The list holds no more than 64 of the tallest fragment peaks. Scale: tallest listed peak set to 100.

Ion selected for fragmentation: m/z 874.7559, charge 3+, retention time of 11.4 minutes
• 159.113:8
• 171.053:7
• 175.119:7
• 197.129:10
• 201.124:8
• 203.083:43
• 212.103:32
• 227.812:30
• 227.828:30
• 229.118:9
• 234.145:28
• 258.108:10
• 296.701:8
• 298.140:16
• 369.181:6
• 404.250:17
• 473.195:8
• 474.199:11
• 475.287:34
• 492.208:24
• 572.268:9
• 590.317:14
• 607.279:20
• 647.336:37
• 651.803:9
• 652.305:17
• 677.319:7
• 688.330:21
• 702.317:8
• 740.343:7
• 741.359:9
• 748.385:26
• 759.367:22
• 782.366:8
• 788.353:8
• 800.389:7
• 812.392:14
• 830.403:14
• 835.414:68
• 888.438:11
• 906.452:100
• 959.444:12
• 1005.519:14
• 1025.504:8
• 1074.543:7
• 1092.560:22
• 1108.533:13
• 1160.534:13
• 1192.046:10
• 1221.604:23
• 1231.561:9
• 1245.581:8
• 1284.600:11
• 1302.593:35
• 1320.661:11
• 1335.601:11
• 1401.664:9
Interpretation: GTAFDPVAAEGGSAAVESVASTGDAGISK (prob. 99%)
Molecular formula: C110H176N30O44; Theoretical neutral mass: 2621.2457 Da; Explained intensity: 69%; Backbone bonds with an ion: 19 of 28; Neutral mass: 2621.246 Da; Residues whose order the peaks leave open: G1-D5, P6-V7, G11-S13, G26-I27, S28-K29
Identified fragments:
• 159.113:8 unknown
• 171.053:7 unknown
• 175.119:7 unknown
• 197.129:10 int PV
• 201.124:8 int IS
• 203.083:43 unknown
• 212.103:32 b3-H2O
• 227.812:30 unknown
• 227.828:30 unknown
• 229.118:9 int VE
• 234.145:28 y2
• 258.108:10 int AEG
• 296.701:8 unknown
• 298.140:16 unknown
• 369.181:6 unknown
• 404.250:17 y4
• 473.195:8 unknown
• 474.199:11 b5-H2O
• 475.287:34 y5
• 492.208:24 b5
• 572.268:9 unknown
• 590.317:14 y6
• 607.279:20 unknown
• 647.336:37 y7
• 651.803:9 unknown
• 652.305:17 unknown
• 677.319:7 unknown
• 688.330:21 b7
• 702.317:8 unknown
• 740.343:7 unknown
• 741.359:9 b8-H2O
• 748.385:26 y8
• 759.367:22 b8
• 782.366:8 unknown
• 788.353:8 unknown
• 800.389:7 unknown
• 812.392:14 b9-H2O
• 830.403:14 b9
• 835.414:68 y9
• 888.438:11 y10-H2O
• 906.452:100 y10
• 959.444:12 b10
• 1005.519:14 y11
• 1025.504:8 unknown
• 1074.543:7 y12-H2O
• 1092.560:22 y12
• 1108.533:13 unknown
• 1160.534:13 b13
• 1192.046:10 unknown
• 1221.604:23 y13
• 1231.561:9 b14
• 1245.581:8 unknown
• 1284.600:11 b15-H2O
• 1302.593:35 b15
• 1320.661:11 y14
• 1335.601:11 unknown
• 1401.664:9 b16

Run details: The digest was prepared with trypsin. Instrument | Orbitrap Exploris 240.